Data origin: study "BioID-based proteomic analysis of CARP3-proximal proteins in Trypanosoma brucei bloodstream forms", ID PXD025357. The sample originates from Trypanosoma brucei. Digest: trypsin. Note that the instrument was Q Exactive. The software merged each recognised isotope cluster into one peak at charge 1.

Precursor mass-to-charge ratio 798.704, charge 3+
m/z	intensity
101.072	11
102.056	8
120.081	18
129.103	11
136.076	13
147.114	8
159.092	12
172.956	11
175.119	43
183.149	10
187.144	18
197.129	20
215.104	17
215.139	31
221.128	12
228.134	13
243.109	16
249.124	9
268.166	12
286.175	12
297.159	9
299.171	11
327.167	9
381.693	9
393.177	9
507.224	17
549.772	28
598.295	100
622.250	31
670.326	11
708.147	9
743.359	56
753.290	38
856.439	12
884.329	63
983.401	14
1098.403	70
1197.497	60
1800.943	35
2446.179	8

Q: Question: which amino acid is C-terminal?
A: That is lysine (K).

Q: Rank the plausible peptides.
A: ITALNDDINQVVDVMMDNMDK (99%)

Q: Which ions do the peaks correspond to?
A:
101.072 → immonium Q
129.103 → y(1)-H2O
147.114 → y(1)
187.144 → a(2)
197.129 → b(2)-H2O
215.104 → internal VD
215.139 → b(2)
228.134 → internal LN
243.109 → internal NQ
268.166 → b(3)-H2O
286.175 → b(3)
299.171 → internal ALN
393.177 → y(3)
507.224 → y(4)
622.250 → y(5)
743.359 → b(7)
753.290 → y(6)
856.439 → b(8)
884.329 → y(7)
983.401 → y(8)
1197.497 → y(10)

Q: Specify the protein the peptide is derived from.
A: Vesicle-associated membrane protein, putative (Tb05.6E7.260, Q57UB0), residues 124 to 144.